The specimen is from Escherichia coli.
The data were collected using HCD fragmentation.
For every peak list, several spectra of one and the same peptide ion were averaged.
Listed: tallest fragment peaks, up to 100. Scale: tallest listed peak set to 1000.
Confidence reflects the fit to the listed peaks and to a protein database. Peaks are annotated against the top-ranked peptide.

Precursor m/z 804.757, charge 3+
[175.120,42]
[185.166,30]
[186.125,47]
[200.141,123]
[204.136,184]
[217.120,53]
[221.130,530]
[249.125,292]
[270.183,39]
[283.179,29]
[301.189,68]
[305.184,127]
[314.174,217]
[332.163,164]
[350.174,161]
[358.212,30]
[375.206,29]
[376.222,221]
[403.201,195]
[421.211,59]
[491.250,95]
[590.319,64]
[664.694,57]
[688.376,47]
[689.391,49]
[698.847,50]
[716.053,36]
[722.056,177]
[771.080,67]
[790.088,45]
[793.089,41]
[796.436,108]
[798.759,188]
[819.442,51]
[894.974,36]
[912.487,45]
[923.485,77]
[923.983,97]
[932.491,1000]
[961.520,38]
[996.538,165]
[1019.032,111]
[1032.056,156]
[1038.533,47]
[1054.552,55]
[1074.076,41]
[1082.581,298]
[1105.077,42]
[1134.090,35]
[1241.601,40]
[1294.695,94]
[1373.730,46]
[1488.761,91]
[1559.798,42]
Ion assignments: 204.136 y2, 305.184 y3, 376.222 y4, 491.250 y5, 590.319 y6, 689.391 y7, 1038.533 y9, 819.442 y14^2+, 932.491 y16^2+, 996.538 y17^2+, 1032.056 y18^2+, 688.376 y18^3+, 1082.581 y19^2+, 722.056 y19^3+, 771.080 y20^3+, 249.125 b2, 350.174 b3, 421.211 b4, 961.520 b16^2+, 1019.032 b17^2+, 1054.552 b18^2+, 1105.077 b19^2+, 186.125 y2-H2O, 358.212 y4-H2O, 923.485 y16-H2O^2+, 923.983 y16-NH3^2+, 1074.076 y19-NH3^2+, 332.163 b3-H2O, 403.201 b4-H2O, 221.130 a2, 798.759 parent-H2O^3+, 200.141 internal AK, 283.179 internal TAK-H2O, 301.189 internal TAK, 314.174 internal VVD
Interpretation: TFTAKPETVKRDWYVVDATGK
Confidence: 99%
Modifications: none
Molecular formula: C110H170N28O33
Calculated monoisotopic mass: 2411.2485 Da
Explained intensity: 85%
Protein: Large ribosomal subunit protein uL13 (rplM, P0AA10)
Position in protein: 3-23